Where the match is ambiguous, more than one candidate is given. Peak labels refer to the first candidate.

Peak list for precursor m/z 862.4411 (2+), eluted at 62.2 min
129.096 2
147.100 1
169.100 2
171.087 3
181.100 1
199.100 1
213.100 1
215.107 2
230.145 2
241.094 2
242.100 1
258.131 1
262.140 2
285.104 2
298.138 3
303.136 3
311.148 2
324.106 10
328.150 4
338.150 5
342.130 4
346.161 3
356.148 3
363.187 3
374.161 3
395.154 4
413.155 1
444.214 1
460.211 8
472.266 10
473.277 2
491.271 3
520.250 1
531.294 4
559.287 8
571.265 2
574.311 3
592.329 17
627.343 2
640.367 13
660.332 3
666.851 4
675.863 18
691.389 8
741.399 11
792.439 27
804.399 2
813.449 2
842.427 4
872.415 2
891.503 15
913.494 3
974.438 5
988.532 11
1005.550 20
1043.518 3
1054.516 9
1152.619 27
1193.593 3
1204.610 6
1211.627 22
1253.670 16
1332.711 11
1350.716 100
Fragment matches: 262.140 (y2 +DK), 363.187 (y3 +T), 491.271 (y4 +K), 592.329 (y5 +T), 691.389 (y6 +V), 792.439 (y7 +T), 891.503 (y8 +V), 1005.550 (y9 +N), 1152.619 (y10 +F), 1253.670 (y11 +T), 627.343 (y11(2+)), 1350.716 (y12 +P), 675.863 (y12(2+)), 374.161 (b5), 346.161 (y3-NH3), 473.277 (y4-H2O), 574.311 (y5-H2O), 988.532 (y9-NH3), 1332.711 (y12-H2O), 666.851 (y12-H2O(2+)), 356.148 (b5-H2O), 559.287 (int PTFNV), 660.332 (int PTFNVT)
Possible sequences:
1. STGGAPTFNVTVTKTDK (0.99)
Molecular formula: C74H122N20O27
Calculated mass: 1722.8788 Da
Error: -6.5 ppm
Intensity explained: 65%
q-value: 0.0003
From protein: Profilin-1 (PFN1, P07737)
Protein positions: 92-108
Order not fixed by the main ion series: S1-A5, D16-K17

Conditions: Sample organism: Homo sapiens. Conditions of this sample: material: skin tissue, formalin-fixed paraffin-embedded, laser-capture microdissected; clinical group: cutaneous squamous cell carcinoma tumor. For digestion, trypsin was used. Source instrument: LTQ Orbitrap.